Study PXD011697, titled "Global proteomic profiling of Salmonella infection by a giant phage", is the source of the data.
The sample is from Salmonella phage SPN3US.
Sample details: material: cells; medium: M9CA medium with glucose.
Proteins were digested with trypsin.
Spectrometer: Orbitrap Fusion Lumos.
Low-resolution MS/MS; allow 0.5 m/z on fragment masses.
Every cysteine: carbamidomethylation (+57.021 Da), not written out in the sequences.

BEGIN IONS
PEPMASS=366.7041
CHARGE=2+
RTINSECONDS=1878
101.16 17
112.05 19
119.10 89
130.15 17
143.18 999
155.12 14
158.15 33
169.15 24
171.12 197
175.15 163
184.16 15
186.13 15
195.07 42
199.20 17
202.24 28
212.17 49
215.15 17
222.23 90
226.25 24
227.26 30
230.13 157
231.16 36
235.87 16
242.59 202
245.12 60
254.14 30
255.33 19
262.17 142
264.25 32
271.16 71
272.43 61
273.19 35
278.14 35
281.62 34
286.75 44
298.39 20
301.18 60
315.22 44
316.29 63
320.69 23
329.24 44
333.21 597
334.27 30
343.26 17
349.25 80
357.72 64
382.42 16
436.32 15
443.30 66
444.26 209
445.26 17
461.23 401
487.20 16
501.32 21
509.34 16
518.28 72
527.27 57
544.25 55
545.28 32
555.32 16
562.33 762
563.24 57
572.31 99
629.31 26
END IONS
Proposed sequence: GLTQASR (almost certain, 99%)
Modified residues: none; Calculated mass: 731.3926 Da; Intensity explained: 66%; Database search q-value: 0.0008; Neutral mass: 731.394 Da; Stretches of unproven order: G1-L2
Assignments: {"143.18": "a(2)", "158.15": "y(1)-NH3", "171.12": "b(2)", "175.15": "y(1)", "222.23": "y(4)-H2O++", "245.12": "y(2)-NH3", "254.14": "b(3)-H2O", "262.17": "y(2)", "315.22": "y(3)-H2O", "333.21": "y(3)", "444.26": "y(4)-NH3", "445.26": "y(4)-NH3 isotope", "461.23": "y(4)", "544.25": "y(5)-H2O", "562.33": "y(5)", "563.24": "y(5) isotope"}